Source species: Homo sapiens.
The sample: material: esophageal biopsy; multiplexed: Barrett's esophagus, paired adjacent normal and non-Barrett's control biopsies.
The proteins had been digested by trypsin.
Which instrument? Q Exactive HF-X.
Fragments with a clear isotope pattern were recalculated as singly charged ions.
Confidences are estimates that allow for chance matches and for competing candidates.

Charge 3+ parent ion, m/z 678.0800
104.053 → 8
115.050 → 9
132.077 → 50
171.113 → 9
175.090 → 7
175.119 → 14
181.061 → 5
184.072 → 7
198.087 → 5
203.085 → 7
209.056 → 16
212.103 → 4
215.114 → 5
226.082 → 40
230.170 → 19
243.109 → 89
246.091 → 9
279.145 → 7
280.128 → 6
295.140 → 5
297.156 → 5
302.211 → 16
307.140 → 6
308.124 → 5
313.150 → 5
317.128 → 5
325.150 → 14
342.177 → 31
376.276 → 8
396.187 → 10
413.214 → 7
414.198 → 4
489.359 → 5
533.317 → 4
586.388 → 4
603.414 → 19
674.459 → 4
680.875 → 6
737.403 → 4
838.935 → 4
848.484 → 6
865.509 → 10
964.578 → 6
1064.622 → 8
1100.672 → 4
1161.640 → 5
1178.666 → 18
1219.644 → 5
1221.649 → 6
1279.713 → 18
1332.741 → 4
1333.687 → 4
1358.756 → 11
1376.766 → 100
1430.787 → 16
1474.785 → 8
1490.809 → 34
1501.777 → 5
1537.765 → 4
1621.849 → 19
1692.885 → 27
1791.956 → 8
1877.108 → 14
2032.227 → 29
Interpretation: [TMT6plex]-SK[TMT6plex]PVTEGTGDIIK[TMT6plex]
Conf.: 90%
Alternatives: none found
Mods: a TMT 6/10/11-plex tag on the N-terminus, a TMT 6/10/11-plex tag on K2 and a TMT 6/10/11-plex tag on K13; Formula: C82[13C]12H161N18[15N]3O27; Theoretical neutral mass: 2031.2184 Da; Precursor mass error: -0.1 ppm; Explained intensity: 10%; Cleavages seen: 5 of 12; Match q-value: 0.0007; Source protein: GRIP and coiled-coil domain-containing protein 2 (GCC2, Q8IWJ2); Position in protein: 60-72; Species: Homo sapiens; Observed mass: 2031.218 Da; Residues whose order the peaks leave open: S1-K2, P3-E6, G7-D10
Marked peaks: 376.276 (y(1)+); 489.359 (y(2)+); 674.459 (b(2)+); 1100.672 (b(6)+); 1430.787 (b(10)+); 2032.227 (precursor+); 230.170 (cleaved tag)